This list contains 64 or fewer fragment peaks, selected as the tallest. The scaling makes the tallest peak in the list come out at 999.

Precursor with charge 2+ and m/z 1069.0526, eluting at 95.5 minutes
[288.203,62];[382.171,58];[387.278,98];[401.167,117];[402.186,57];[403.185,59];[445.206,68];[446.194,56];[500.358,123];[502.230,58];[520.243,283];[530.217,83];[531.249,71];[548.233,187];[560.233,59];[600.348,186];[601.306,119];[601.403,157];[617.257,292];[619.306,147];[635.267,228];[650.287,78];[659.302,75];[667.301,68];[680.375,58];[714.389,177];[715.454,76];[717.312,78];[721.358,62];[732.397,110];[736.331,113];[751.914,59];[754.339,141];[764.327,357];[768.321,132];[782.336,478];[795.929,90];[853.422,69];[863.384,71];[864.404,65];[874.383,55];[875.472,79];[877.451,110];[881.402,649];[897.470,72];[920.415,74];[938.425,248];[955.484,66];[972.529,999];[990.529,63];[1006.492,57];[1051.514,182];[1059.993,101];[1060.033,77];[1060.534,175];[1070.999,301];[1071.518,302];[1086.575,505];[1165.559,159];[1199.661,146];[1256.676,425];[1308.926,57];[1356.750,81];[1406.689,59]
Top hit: DLDGFSFVGLNPC(+57.02)NTLVLR (confidence 90%)
PTMs: carbamidomethylation on C13
Theoretical neutral mass: 2136.0674 Da
Neutral mass: 2136.091 Da
Annotation: 288.203 = y2, 387.278 = y3, 401.167 = b4, 500.358 = y4, 520.243 = a5, 530.217 = b5-H2O, 548.233 = b5, 601.403 = y5, 617.257 = b6-H2O, 635.267 = b6, 715.454 = y6, 751.914 = y13++, 754.339 = a7, 764.327 = b7-H2O, 782.336 = b7, 863.384 = b8-H2O, 875.472 = y7, 881.402 = b8, 897.470 = y16++, 920.415 = b9-H2O, 938.425 = b9, 972.529 = y8, 1051.514 = b10, 1060.033 = precursor-H2O++, 1060.534 = precursor-NH3++, 1086.575 = y9, 1165.559 = b11, 1199.661 = y10, 1256.676 = y11

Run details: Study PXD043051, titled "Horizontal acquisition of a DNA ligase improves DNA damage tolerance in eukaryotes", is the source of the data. Sample organism: Adineta vaga. Recorded for this sample: material: whole animal soluble protein extract. The sample was digested using trypsin. These spectra were measured on timsTOF Pro.